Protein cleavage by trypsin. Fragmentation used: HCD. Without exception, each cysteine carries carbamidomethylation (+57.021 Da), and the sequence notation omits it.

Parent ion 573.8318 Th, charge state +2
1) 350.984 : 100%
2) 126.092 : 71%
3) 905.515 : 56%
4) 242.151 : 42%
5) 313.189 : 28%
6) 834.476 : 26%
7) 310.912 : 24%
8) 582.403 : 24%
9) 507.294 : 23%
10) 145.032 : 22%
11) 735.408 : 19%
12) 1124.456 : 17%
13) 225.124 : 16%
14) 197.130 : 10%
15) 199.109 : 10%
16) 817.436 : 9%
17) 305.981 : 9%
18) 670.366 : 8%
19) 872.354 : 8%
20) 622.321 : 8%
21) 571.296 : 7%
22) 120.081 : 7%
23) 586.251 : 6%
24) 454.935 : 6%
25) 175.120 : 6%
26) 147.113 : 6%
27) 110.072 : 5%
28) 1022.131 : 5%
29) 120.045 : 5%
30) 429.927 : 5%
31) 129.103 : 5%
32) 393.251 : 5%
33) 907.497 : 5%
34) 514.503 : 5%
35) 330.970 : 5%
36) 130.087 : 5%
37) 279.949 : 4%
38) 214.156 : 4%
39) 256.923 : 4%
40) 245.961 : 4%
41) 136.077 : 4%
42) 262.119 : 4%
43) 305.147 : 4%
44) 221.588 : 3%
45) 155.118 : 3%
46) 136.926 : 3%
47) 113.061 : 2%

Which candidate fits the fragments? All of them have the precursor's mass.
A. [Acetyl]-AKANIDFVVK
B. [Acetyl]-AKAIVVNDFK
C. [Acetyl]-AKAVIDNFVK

[Acetyl]-AKAVIDNFVK, choice C. The b and y ion matches total 5 for A, 6 for B and 9 for C.

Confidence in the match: good, 95%
Assignments: {"147.113": "y1", "393.251": "y3", "507.294": "y4", "622.321": "y5", "735.408": "y6", "834.476": "y7", "905.515": "y8", "242.151": "b2", "313.189": "b3", "129.103": "y1-H2O", "130.087": "y1-NH3", "225.124": "b2-NH3", "214.156": "a2", "120.081": "imm. F"}